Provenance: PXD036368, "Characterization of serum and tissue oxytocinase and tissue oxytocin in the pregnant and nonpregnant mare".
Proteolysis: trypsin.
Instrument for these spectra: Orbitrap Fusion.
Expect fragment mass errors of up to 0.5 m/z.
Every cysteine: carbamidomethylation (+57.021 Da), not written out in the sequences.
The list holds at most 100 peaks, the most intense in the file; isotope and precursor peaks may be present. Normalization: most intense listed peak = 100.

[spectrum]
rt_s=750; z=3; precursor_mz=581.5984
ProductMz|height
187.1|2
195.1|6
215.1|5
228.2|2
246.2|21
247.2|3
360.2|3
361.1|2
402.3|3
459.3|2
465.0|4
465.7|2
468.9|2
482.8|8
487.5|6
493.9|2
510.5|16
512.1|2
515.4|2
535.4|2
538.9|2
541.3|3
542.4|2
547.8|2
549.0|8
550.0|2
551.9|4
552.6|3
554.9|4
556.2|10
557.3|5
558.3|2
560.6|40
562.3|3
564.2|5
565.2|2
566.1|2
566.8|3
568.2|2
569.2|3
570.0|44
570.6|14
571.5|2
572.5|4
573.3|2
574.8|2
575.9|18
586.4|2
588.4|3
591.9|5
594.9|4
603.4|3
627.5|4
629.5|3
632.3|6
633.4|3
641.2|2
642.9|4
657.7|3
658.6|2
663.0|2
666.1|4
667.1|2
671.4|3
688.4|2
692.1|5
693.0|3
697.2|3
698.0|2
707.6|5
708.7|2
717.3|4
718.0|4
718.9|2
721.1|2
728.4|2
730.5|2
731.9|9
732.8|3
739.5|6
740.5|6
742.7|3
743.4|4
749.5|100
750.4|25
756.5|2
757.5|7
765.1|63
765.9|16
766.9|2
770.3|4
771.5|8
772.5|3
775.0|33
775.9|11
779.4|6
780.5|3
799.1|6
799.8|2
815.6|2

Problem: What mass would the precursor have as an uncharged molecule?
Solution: First m/z − 1.00728, then × 3: 1741.773 Da.

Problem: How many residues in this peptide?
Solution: Residue count: 16.

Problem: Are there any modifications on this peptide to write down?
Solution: Yes. What should be reported: oxidation on M4.

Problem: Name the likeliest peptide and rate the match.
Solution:
#1 GHAM(ox)VEEGHFAAEDVK	high

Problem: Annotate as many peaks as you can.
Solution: 195.1 b2 | 246.2 y2 | 556.2 b10^2+ | 575.9 prec-18^3+ | 632.3 y6 | 633.4 y6 isotope | 749.5 b14^2+ | 770.3 b7 | 775.0 y14^2+ | 779.4 y7 | 780.5 y7 isotope